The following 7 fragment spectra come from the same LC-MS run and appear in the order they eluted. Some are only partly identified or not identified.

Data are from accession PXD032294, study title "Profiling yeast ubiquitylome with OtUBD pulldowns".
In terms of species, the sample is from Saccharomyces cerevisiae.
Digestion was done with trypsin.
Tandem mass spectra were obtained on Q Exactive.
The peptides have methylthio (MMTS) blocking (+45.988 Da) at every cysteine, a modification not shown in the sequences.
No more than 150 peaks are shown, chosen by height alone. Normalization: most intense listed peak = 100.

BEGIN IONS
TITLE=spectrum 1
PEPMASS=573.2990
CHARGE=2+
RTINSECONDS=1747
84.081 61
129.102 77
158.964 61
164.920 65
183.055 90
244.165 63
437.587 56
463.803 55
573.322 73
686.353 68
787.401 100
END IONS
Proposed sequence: ETKNVNIDGR
Est. probability: 0.50
Alternative assignments: something unlisted (0.50)
Assigned peaks:
y7	787.40
b6	686.35
imm(K-NH3)	84.08

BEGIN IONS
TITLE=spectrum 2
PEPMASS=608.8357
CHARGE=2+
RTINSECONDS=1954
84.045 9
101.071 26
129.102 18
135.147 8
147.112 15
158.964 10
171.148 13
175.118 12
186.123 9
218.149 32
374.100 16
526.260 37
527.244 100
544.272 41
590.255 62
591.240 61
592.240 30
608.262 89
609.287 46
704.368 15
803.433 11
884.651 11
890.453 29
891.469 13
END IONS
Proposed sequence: unidentified

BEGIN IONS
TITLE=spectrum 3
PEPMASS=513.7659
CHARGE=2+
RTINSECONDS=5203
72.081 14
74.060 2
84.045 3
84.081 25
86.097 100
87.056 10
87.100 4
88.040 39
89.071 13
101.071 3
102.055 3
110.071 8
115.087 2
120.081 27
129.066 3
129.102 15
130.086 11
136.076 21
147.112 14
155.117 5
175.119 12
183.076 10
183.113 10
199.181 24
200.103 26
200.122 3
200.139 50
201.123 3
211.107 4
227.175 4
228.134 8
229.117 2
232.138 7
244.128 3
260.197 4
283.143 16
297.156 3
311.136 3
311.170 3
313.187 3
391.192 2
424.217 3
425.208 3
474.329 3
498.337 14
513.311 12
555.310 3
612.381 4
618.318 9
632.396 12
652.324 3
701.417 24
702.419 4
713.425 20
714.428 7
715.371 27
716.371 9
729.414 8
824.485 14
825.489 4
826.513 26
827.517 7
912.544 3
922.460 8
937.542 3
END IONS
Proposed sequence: unidentified

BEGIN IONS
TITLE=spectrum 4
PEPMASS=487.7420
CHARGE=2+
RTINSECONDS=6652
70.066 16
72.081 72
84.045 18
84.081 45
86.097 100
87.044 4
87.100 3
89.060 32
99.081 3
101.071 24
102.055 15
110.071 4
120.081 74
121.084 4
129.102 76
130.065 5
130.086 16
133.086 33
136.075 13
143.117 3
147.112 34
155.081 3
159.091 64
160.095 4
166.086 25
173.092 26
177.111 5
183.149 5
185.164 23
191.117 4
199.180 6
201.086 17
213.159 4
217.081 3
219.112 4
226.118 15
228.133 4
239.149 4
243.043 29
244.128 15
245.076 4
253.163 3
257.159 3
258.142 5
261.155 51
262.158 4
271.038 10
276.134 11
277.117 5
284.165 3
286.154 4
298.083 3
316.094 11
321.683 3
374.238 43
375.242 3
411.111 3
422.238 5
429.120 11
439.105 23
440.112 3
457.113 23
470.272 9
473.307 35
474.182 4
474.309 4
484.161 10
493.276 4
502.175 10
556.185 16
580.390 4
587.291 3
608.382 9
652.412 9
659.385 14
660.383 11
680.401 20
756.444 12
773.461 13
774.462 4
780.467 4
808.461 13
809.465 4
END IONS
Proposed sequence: no confident match

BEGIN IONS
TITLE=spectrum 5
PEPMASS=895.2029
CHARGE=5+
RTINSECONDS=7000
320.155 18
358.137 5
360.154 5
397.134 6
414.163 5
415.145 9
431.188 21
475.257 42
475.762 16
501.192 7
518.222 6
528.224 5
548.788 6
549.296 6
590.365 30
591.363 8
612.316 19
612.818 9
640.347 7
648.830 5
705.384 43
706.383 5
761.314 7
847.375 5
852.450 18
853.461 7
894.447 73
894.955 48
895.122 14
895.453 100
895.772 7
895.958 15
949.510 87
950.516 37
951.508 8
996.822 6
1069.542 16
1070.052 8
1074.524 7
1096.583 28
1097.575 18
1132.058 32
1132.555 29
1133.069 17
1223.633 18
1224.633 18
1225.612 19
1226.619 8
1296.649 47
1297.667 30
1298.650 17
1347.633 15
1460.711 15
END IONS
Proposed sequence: no reliable match

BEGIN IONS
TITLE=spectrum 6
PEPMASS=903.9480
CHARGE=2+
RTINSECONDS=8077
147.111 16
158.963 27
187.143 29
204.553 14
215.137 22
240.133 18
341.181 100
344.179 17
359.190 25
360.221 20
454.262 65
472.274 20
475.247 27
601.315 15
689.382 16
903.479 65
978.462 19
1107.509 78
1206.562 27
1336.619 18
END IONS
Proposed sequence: none found

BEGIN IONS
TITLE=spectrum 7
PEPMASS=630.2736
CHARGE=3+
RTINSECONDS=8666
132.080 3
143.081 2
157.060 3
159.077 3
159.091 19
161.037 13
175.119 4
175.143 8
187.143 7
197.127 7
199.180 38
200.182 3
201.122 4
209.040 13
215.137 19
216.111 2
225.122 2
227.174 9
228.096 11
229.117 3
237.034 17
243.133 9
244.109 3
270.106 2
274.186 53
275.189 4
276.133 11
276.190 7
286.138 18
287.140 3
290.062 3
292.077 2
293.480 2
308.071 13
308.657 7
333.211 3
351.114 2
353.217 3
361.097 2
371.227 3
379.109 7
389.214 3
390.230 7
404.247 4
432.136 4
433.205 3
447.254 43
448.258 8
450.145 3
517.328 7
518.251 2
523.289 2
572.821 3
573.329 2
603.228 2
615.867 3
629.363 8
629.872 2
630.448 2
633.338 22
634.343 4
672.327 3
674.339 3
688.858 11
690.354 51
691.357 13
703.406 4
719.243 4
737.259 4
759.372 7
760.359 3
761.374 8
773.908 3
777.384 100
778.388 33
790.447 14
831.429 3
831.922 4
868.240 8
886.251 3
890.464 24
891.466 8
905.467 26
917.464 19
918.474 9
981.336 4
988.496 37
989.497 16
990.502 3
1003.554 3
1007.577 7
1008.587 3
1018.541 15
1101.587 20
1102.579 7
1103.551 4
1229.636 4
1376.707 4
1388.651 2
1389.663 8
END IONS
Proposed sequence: no reliable match